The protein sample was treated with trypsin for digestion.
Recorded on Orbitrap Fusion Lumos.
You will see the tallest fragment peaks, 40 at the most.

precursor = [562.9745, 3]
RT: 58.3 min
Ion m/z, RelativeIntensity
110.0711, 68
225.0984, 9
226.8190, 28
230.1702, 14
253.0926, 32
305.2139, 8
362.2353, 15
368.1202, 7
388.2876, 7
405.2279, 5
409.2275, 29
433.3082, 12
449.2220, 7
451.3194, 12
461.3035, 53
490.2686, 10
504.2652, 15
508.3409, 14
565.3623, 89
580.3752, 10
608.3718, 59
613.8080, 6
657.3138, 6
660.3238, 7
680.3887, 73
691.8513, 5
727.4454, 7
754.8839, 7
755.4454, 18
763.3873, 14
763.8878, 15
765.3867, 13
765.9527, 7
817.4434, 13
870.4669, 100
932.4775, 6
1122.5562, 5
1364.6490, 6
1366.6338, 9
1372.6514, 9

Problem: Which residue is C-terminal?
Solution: The residue is lysine (K).

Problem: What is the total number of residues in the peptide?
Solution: It contains 10 residues.

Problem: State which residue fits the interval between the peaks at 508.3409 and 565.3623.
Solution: For a gap of 57.0214, the match is glycine (G), with residue mass 57.0215.

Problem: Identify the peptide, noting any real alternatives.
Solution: (+304.21)-GVFFDHDGGK(+304.21) - very strong, 99%

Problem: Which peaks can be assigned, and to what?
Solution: imm. H 110.0711, DH-CO internal 225.0984, DH internal 253.0926, whole tag 305.2139, b(1) 362.2353, DHD internal 368.1202, y(5)(2+) 409.2275, a(2) 433.3082, y(1) 451.3194, b(2) 461.3035, b(6)(2+) 504.2652, y(2) 508.3409, y(3) 565.3623, a(3) 580.3752, b(3) 608.3718, y(8)(2+) 613.8080, y(4) 680.3887, a(4) 727.4454, b(4) 755.4454, y(5) 817.4434, b(5) 870.4669, y(6) 932.4775, b(7) 1122.5562

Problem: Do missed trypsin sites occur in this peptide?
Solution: No site was missed.

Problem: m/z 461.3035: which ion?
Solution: m/z 461.3035 is identified as b(2), representing the first 2 residues (GV), charge 1+.

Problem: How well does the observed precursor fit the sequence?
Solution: -0.3 ppm, based on a calculated m/z of 562.9747.

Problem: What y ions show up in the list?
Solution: y1, y2, y3, y4, y5, y6 and y8.